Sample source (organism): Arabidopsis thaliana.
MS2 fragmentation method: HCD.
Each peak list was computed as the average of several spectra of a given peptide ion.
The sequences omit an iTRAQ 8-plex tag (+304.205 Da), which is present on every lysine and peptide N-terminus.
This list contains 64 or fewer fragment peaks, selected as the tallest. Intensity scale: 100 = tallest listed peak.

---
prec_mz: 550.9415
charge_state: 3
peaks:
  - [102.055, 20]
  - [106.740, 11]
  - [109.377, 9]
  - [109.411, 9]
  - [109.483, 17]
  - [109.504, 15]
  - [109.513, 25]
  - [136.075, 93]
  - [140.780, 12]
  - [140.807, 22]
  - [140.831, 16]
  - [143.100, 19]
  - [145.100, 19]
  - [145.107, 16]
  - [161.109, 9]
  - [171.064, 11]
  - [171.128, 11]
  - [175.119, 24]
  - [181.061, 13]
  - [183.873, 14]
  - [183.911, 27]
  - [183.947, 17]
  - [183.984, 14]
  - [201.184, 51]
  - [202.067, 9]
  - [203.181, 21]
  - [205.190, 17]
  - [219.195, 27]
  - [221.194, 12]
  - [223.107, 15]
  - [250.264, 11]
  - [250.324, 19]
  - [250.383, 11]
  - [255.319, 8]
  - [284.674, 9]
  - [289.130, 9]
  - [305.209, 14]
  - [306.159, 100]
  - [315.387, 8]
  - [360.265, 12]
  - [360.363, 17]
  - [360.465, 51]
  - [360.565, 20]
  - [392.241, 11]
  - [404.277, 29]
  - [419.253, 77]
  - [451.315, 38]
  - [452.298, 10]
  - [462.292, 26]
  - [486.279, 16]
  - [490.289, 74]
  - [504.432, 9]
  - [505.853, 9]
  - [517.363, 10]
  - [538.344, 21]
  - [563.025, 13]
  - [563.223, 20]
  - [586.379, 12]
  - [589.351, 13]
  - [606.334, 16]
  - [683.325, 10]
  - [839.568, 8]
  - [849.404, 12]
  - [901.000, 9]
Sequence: NAVESYVYDMR (secure, 99%)
Theoretical neutral mass: 1649.8026 Da | Bond coverage: 6 of 10
What each peak is:
y1 175.119
y2 306.159
y5 683.325
b1 419.253
b2 490.289
b3 589.351
y2-NH3 289.130
a2 462.292
E immonium 102.055
Y immonium 136.075
whole tag 305.209